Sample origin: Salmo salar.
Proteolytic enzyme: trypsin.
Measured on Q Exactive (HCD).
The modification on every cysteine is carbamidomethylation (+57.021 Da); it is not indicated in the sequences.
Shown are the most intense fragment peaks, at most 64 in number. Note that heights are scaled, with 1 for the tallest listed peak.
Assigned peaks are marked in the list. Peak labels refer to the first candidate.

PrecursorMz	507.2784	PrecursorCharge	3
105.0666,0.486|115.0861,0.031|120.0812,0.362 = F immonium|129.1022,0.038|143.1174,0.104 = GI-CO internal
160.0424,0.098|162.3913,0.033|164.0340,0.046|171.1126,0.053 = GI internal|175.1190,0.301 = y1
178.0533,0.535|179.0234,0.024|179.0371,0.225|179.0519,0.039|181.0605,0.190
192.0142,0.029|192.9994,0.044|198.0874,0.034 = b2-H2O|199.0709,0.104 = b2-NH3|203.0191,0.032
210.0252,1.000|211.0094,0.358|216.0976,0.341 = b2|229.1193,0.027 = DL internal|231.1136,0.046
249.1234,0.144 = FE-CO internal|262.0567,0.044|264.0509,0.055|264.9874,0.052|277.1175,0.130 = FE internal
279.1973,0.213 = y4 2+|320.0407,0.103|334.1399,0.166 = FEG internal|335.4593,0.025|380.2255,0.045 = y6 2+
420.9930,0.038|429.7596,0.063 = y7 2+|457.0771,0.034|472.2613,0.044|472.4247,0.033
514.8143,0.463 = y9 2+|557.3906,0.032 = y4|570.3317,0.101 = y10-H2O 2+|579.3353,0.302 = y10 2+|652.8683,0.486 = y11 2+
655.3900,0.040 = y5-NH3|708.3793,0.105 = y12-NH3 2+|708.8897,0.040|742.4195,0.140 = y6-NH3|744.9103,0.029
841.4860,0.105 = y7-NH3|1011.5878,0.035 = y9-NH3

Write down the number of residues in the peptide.
A total of 13 residues.

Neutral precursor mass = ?
1518.813 Da; that is (m/z − 1.00728) times 3.

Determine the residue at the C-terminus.
Arginine, i.e. R.

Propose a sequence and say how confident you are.
  SQFEGIVSDLIRR - confident, 99%